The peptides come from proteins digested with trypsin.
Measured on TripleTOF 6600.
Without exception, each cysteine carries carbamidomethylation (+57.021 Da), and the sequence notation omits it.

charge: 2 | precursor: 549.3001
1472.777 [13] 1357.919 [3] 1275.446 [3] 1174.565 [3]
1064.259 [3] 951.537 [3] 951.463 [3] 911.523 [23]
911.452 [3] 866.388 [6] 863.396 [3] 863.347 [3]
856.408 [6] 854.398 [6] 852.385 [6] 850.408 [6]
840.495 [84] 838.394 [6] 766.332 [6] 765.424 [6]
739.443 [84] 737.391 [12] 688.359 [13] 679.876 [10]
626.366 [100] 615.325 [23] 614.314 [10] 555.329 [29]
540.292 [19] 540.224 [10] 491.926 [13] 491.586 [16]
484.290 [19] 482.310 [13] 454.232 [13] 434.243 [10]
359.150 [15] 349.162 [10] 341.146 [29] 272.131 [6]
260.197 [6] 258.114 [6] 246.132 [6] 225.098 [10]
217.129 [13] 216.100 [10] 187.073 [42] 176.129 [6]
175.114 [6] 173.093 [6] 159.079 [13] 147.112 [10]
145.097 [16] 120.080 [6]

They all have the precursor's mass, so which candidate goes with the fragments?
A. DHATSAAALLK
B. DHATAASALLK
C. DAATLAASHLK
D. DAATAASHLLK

Candidate C. Matched b and y ion counts: 3 for A, 3 for B, 12 for C and 8 for D.

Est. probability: 99%
What each peak is: y6+ (626.366) | y8+ (840.495) | y7+ (739.443) | b2+ (187.073) | b4-H2O+ (341.146) | y5+ (555.329) | y9+ (911.523) | y4+ (484.290) | prec-H2O++ (540.292) | internal AT-CO (145.097) | b4+ (359.150) | a2+ (159.079) | b5-H2O+ (454.232) | y1+ (147.112) | internal SH (225.098) | b7+ (614.314) | internal AT (173.093) | y2+ (260.197) | b9+ (838.394)